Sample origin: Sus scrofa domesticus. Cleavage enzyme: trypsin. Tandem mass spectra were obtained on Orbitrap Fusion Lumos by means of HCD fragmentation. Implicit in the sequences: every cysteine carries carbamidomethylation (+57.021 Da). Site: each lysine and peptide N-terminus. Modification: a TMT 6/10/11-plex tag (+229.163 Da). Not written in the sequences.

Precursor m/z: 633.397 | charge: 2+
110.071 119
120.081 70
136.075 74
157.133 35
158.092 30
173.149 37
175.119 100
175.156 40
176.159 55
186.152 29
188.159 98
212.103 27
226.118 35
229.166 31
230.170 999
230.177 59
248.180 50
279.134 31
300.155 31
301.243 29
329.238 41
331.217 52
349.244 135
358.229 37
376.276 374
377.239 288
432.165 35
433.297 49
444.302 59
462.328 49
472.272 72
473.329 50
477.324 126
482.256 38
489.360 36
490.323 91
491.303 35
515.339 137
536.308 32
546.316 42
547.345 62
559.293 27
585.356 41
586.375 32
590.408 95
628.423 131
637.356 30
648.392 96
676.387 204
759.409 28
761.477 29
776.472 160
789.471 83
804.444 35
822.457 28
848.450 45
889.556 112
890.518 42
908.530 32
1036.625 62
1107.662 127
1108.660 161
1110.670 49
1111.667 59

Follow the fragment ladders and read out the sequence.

The precursor ion (m/z 633.397, charge 2+) has a neutral mass of 1264.779 Da.

y series read C-terminus first; origin at water plus a proton (19.018):
y1 376.276: +357.258 = K(+229.16)
y2 477.324: +101.048 = T
y3 590.408: +113.084 = L/I
y? 776.472: +186.064 = a gap (could be W, or A + D, or E + G, in either order)
y? 889.556: +113.084 = L/I
Intact peptide (MH+) less the final y ion: 376.23 = F with the terminal +229.16

b-ion series, N-terminus onward, starting at 1.007 (a proton):
b1 377.239: +376.232 = F with the terminal +229.16
b2 490.323: +113.084 = L/I
b3 547.345: +57.022 = G
b4 676.387: +129.042 = E
b5 789.471: +113.084 = L/I
b6 890.518: +101.047 = T
MH+ - H2O - last b ion: 357.26 = K(+229.16)

Result: FIGELTK, 1264.780 Da (calculated). Telling L from I takes more than these masses.

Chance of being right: 0.99
Annotation: 120.081 -> Imm-F | 230.170 -> cleaved tag | 300.155 -> int. IGE | 349.244 -> a1 | 376.276 -> y1 | 377.239 -> b1 | 462.328 -> a2 | 477.324 -> y2 | 490.323 -> b2 | 547.345 -> b3 | 590.408 -> y3 | 648.392 -> a4 | 676.387 -> b4 | 761.477 -> a5 | 776.472 -> y5 | 789.471 -> b5 | 889.556 -> y6 | 890.518 -> b6